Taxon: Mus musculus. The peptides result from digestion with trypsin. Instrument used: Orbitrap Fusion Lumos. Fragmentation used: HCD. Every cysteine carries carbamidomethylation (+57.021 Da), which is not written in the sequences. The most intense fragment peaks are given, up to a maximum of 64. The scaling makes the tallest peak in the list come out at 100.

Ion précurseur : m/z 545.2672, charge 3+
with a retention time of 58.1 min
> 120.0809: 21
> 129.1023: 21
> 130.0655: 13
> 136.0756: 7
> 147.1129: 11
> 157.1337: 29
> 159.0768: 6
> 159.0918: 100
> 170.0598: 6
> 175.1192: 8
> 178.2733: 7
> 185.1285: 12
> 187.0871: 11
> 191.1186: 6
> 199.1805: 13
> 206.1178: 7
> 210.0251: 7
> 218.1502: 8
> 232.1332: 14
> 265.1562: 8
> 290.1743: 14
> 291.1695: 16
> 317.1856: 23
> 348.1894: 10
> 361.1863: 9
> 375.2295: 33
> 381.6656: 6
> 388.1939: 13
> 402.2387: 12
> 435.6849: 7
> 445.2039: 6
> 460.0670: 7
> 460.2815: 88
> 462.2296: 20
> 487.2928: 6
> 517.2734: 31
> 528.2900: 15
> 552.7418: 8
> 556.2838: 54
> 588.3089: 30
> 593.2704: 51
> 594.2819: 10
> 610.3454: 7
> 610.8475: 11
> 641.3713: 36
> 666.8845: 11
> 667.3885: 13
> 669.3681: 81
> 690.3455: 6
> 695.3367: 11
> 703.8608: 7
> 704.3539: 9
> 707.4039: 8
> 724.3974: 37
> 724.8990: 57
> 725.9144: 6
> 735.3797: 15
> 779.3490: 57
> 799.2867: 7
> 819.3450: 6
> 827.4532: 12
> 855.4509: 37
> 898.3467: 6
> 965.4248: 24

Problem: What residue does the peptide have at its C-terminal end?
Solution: Lysine, K.

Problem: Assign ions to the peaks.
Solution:
y1 147.11
y3 291.17
y4 348.19
y5 462.23
y6 593.27
y7 779.35
y8 965.42
b4 388.19
b6 556.28
b7 669.37
b8 855.45
y1-18 129.10
y5-17 445.20
y7-17^2 381.67
a6 528.29
a7 641.37
a8 827.45
immonium W 159.09

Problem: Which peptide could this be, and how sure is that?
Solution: RSSGPALWWMNGSGK - 99%

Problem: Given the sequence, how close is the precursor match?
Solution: Theory gives m/z 545.2683; the error is then -2.0 ppm.